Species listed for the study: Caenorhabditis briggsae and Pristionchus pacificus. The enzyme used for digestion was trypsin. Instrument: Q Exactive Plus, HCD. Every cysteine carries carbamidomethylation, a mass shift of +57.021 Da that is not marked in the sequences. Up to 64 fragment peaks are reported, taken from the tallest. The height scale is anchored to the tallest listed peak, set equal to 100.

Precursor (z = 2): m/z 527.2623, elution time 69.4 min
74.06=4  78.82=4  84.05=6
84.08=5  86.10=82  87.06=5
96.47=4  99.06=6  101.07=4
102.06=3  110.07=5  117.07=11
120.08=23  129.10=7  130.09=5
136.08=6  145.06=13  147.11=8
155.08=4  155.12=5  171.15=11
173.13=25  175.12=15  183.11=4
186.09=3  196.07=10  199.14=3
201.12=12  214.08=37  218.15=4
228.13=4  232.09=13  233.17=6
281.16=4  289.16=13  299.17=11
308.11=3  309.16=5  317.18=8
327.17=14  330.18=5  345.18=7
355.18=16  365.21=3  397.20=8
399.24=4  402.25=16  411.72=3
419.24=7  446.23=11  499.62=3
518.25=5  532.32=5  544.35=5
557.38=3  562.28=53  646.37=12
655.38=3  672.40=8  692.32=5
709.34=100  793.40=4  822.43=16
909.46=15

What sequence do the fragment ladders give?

At charge 2+, a precursor m/z of 527.2623 gives a neutral mass of 1052.510 Da.

In the y series, reading runs from the C-terminus and begins at water plus a proton (19.018):
y1 175.12: +156.10 = R
y2 289.16: +114.04 = N
y3 402.25: +113.09 = L/I
y4 562.28: +160.03 = C(+57.02)
y5 709.34: +147.06 = F
y6 822.43: +113.09 = L/I
y7 909.46: +87.03 = S
How far from the last y ion to MH+? 144.06 = a gap consistent with G + S

From a start of one proton (1.007), the b ions read from the N-terminal end:
b2 145.06: +144.05 = a gap consistent with G + S
b3 232.09: +87.03 = S
b4 345.18: +113.09 = L/I

From these steps alone: [144.05]SLFCLNR. L is written for L/I.

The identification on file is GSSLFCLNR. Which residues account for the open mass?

144.05: GS, 144.053 by calculation
The peptide's calculated mass is 1052.507 Da.

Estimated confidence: high
Identified fragments: 86.10 = imm. L/I, 87.06 = imm. N, 117.07 = a2, 120.08 = imm. F, 145.06 = b2, 173.13 = internal SL-CO, 175.12 = y1, 183.11 = internal SL-H2O, 201.12 = internal SL, 214.08 = b3-H2O, 228.13 = internal LN, 232.09 = b3, 289.16 = y2, 308.11 = internal FC, 317.18 = a4, 327.17 = b4-H2O, 345.18 = b4, 355.18 = y5++, 402.25 = y3, 411.72 = y6++, 446.23 = y7-H2O++, 518.25 = precursor-H2O++, 562.28 = y4, 692.32 = y5-NH3, 709.34 = y5, 822.43 = y6, 909.46 = y7